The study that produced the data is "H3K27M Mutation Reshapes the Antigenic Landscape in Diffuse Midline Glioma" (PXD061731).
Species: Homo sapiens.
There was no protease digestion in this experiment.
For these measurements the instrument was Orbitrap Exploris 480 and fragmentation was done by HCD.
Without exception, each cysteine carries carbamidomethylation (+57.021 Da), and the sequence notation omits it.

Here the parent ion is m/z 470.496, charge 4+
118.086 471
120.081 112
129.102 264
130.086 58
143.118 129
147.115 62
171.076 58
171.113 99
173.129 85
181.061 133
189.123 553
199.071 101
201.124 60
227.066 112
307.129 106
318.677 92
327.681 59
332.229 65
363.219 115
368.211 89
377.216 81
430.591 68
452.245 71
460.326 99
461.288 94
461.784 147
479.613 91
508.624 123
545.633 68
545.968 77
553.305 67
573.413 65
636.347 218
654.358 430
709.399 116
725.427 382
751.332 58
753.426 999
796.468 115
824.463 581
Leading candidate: (-17.03)-QDESFTRGSDSLIKGKK (secure)
Cleavages seen: 8 of 16
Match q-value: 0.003
Protein's organism: Homo sapiens
Peaks accounted for:
118.086 471 unassigned
120.081 112 imm(F)
129.102 264 y1-H2O
130.086 58 y1-NH3
143.118 129 unassigned
147.115 62 y1
171.076 58 unassigned
171.113 99 unassigned
173.129 85 unassigned
181.061 133 unassigned
189.123 553 unassigned
199.071 101 a2
201.124 60 unassigned
227.066 112 b2
307.129 106 unassigned
318.677 92 unassigned
327.681 59 unassigned
332.229 65 y3
363.219 115 unassigned
368.211 89 unassigned
377.216 81 unassigned
430.591 68 y12^3
452.245 71 unassigned
460.326 99 y4
461.288 94 unassigned
461.784 147 unassigned
479.613 91 y13^3
508.624 123 y14^3
545.633 68 unassigned
545.968 77 unassigned
553.305 67 unassigned
573.413 65 y5
636.347 218 unassigned
654.358 430 unassigned
709.399 116 unassigned
725.427 382 unassigned
751.332 58 unassigned
753.426 999 y14-H2O^2
796.468 115 unassigned
824.463 581 unassigned